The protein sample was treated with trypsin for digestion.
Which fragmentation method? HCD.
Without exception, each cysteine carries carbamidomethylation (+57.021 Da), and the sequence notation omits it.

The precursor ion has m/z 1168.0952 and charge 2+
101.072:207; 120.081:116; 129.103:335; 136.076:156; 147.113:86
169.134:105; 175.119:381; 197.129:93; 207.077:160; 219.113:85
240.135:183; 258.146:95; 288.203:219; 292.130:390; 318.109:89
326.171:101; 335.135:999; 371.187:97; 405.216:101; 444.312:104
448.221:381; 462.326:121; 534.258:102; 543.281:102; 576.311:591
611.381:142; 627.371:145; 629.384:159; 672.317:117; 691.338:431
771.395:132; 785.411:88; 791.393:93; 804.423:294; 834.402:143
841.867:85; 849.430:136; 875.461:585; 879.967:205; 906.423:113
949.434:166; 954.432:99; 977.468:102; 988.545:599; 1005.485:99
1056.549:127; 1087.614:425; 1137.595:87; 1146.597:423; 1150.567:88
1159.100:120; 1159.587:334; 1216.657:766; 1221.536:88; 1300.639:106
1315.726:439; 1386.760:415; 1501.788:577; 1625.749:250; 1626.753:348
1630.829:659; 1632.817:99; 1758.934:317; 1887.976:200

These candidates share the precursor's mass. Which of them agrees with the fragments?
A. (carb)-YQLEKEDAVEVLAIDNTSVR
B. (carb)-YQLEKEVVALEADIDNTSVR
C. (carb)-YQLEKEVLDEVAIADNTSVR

A, which is (carb)-YQLEKEDAVEVLAIDNTSVR. b and y ion matches: 20 for A, 14 for B and 13 for C.

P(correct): 0.99
Fragment annotation:
175.119,y1
576.311,y5
691.338,y6
804.423,y7
875.461,y8
988.545,y9
1087.614,y10
1216.657,y11
1315.726,y12
1386.760,y13
1501.788,y14
1630.829,y15
1758.934,y16
879.967,y16++
1887.976,y17
207.077,b1
335.135,b2
448.221,b3
834.402,b6
949.434,b7
1056.549,y19-NH3++
318.109,b2-NH3
1159.100,prec-H2O++
1159.587,prec-NH3++
240.135,int. EK-H2O
258.146,int. EK
101.072,imm. Q
136.076,imm. Y